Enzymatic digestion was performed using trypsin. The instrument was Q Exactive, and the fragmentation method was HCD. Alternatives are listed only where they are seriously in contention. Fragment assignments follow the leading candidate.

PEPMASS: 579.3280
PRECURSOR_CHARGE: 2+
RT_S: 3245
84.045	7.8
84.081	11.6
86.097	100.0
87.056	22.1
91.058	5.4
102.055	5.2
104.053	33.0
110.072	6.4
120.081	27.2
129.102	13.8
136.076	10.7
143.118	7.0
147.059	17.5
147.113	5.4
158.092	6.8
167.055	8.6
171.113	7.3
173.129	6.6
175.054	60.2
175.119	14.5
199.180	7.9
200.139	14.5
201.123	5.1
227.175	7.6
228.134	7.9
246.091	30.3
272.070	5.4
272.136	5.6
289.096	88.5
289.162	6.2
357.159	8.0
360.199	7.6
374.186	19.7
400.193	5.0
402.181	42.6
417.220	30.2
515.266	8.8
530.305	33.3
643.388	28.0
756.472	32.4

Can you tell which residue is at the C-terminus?
Arginine, i.e. R.

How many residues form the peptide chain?
Residue count: 11.

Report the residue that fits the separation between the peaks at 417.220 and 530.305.
It works out to 113.085, which fits leucine or isoleucine (L/I) (residue mass 113.084).

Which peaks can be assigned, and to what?
86.10 -> L/I immonium, 87.06 -> N immonium, 104.05 -> M immonium, 143.12 -> internal IG-CO, 147.06 -> a1, 158.09 -> y1-NH3, 171.11 -> internal IG, 175.05 -> b1, 175.12 -> y1, 199.18 -> internal IL-CO, 200.14 -> internal NI-CO, 227.18 -> internal IL, 228.13 -> internal NI, 272.07 -> b2-NH3, 272.14 -> y3-NH3, 289.10 -> b2, 289.16 -> y3, 360.20 -> y4, 374.19 -> a3, 400.19 -> y5-NH3, 402.18 -> b3, 417.22 -> y5, 515.27 -> b4, 530.31 -> y6, 643.39 -> y7, 756.47 -> y8

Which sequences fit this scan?
[Carbamyl]-MNILIIGAGGR
P(correct): 90%

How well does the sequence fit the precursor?
Since the calculated m/z is 579.3266, the error works out to +2.4 ppm.

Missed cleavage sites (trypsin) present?
No missed cleavages.

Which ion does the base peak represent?
m/z 86.097 represents L/I immonium, namely the immonium ion of leucine or isoleucine.

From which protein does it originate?
Phosphoribosylamine--glycine ligase (purD, A0ABR9Z9J2), residues 1 to 11.